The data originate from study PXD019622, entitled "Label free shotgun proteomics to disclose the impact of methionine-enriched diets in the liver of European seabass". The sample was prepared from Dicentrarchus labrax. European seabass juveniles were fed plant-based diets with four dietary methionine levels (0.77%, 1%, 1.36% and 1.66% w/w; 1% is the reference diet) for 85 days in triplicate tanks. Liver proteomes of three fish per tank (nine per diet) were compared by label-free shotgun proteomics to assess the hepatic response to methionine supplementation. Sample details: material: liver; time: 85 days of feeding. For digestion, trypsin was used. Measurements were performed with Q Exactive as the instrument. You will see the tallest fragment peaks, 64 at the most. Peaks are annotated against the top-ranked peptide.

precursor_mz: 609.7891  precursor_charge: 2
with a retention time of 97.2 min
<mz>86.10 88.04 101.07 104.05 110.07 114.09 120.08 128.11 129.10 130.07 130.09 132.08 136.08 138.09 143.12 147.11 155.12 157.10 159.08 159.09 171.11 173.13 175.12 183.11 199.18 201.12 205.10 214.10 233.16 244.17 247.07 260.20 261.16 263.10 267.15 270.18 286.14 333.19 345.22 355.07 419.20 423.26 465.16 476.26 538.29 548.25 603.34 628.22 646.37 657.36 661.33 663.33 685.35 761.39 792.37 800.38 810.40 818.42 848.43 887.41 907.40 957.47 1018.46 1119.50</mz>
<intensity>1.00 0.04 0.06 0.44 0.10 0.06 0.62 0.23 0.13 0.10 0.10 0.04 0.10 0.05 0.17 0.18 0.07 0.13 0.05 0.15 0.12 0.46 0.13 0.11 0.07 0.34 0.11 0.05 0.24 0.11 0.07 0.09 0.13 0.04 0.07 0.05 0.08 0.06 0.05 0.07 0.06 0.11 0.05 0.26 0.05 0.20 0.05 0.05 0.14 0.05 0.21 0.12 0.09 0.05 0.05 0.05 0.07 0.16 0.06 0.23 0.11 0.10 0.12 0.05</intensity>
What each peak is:
147.11  y(1) +K
260.20  y(2) +L
423.26  y(3) +Y
538.29  y(4) +D
685.35  y(5) +F
800.38  y(6) +D
887.41  y(7) +S
1018.46  y(8) +M
1119.50  y(9) +T
201.12  b(2) +VT
129.10  y(1)-18
130.09  y(1)-17
183.11  b(2)-18
173.13  a(2)
263.10  internal DF
465.16  internal SDFD
86.10  imm L/I
88.04  imm D
104.05  imm M
120.08  imm F
136.08  imm Y
Match: VTMSDFDYLK - 0.99
Mods: none
Molecular formula: C55H83N11O18S
Precursor error: -0.1 ppm
Share of listed intensity explained: 50%
Bonds covered: 9 of 9
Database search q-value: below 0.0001
Measured neutral mass: 1217.564 Da
Order not fixed by the main ion series: none